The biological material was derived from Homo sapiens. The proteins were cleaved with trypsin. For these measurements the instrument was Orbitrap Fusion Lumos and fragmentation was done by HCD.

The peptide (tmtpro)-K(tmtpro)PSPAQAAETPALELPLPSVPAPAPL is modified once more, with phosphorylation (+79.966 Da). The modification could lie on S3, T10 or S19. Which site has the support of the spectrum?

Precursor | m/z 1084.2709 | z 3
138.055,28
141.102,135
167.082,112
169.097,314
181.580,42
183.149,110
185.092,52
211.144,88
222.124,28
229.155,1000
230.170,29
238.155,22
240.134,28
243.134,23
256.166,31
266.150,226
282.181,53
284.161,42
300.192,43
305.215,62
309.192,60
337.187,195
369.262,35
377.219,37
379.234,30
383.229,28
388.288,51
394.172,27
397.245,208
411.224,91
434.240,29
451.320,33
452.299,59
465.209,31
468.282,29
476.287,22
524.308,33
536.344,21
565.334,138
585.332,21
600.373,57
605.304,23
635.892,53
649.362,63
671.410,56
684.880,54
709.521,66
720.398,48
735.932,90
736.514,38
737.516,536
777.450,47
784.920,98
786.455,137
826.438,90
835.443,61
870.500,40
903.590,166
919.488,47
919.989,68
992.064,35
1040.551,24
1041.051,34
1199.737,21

The evidence from b6++ at 649.362, b7++ at 684.880 and b9++ at 784.920 fits S3 and not T10. There is a fit between b6++ at 649.362, b9++ at 784.920 and b10++ at 835.443 and S3, and none between b6++ at 649.362, b9++ at 784.920 and b10++ at 835.443 and S19. The modified residue is S3: (tmtpro)-K(tmtpro)PS(ph)PAQAAETPALELPLPSVPAPAPL.

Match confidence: 0.99
Annotated peaks:
m/z 229.155: y2
m/z 300.192: y3
m/z 397.245: y4
m/z 468.282: y5
m/z 565.334: y6
m/z 737.516: b1
m/z 369.262: b1++
m/z 585.332: b5++
m/z 649.362: b6++
m/z 684.880: b7++
m/z 720.398: b8++
m/z 784.920: b9++
m/z 835.443: b10++
m/z 919.488: b12++
m/z 1040.551: b14++
m/z 211.144: y2-H2O
m/z 282.181: y3-H2O
m/z 379.234: y4-H2O
m/z 903.590: b3-H3PO4
m/z 452.299: b3-H3PO4++
m/z 536.344: b5-H3PO4++
m/z 1199.737: b6-H3PO4
m/z 600.373: b6-H3PO4++
m/z 635.892: b7-H3PO4++
m/z 671.410: b8-H3PO4++
m/z 735.932: b9-H3PO4++
m/z 786.455: b10-H3PO4++
m/z 826.438: b10-H2O++
m/z 870.500: b12-H3PO4++
m/z 709.521: a1
m/z 141.102: int(PA-CO)
m/z 167.082: int(PS-H2O)
m/z 169.097: int(PA)
m/z 185.092: int(PS)
m/z 240.134: int(APA)
m/z 243.134: int(LE)
m/z 266.150: int(PAP)
m/z 284.161: int(PSV)
m/z 337.187: int(PAPA)
m/z 383.229: int(TPAL)
m/z 411.224: int(PALE)
m/z 434.240: int(PAPAP)
m/z 524.308: int(PALEL)
m/z 305.215: whole tag
m/z 919.989: b12++ iso1
m/z 1041.051: b14++ iso1